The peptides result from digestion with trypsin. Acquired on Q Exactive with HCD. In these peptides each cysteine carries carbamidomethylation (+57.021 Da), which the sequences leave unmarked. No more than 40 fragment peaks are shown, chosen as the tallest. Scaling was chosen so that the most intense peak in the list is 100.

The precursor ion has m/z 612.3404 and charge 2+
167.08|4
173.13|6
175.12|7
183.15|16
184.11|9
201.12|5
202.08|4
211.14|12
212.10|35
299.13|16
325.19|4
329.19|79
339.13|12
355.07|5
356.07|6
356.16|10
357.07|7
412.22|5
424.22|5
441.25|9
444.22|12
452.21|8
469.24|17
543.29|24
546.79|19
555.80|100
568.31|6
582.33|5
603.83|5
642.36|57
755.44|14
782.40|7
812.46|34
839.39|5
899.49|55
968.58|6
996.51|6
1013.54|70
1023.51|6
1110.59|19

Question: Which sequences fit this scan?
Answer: {"IPNSGIVVDGPR": "99%"}

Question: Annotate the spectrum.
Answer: 175.12 (y1); 183.15 (a2); 184.11 (internal PN-CO); 202.08 (internal NS); 211.14 (b2); 212.10 (internal PN); 299.13 (internal PNS); 325.19 (b3); 329.19 (y3); 356.16 (internal PNSG); 412.22 (b4); 441.25 (y9-H2O^2); 444.22 (y4); 452.21 (b5-NH3); 469.24 (b5); 543.29 (y5); 546.79 (y11-H2O^2); 555.80 (y11^2); 568.31 (internal PNSGIV); 582.33 (b6); 603.83 (p-NH3^2); 642.36 (y6); 755.44 (y7); 812.46 (y8); 899.49 (y9); 996.51 (y10-NH3); 1013.54 (y10); 1110.59 (y11)

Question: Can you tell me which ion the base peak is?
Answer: The ion observed at m/z 555.80 is y11^2. It represents the last 11 residues (PNSGIVVDGPR), charge 2+.